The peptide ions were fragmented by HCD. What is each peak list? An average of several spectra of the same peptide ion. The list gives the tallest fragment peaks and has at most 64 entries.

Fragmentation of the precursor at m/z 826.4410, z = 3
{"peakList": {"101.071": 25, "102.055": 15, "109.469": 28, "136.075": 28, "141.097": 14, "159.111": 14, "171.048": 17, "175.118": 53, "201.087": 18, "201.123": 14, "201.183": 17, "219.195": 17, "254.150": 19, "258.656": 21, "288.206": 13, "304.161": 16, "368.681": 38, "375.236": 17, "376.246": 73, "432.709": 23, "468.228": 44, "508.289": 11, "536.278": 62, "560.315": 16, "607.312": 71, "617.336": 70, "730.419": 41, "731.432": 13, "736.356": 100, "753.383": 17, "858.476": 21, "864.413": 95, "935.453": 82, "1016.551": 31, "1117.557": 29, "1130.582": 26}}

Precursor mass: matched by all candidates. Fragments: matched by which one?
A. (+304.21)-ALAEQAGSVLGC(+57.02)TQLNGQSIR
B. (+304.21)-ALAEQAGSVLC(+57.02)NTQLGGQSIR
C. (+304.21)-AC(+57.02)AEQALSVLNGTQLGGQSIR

The answer is (+304.21)-AC(+57.02)AEQALSVLNGTQLGGQSIR, option C.

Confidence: 99%
Identified fragments: b4 736.356, b5 864.413, b6 935.453, b1 376.246, b3 607.312, y6 617.336, b2 536.278, y1 175.118, y7 730.419, y10 1016.551, b8-H2O 1117.557, y11 1130.582, Q immonium 101.071, y8 858.476, int AE 201.087, y3 375.236, y5 560.315, E immonium 102.055, int LS 201.123, y2 288.206, y7 M+1 731.432, a2 508.289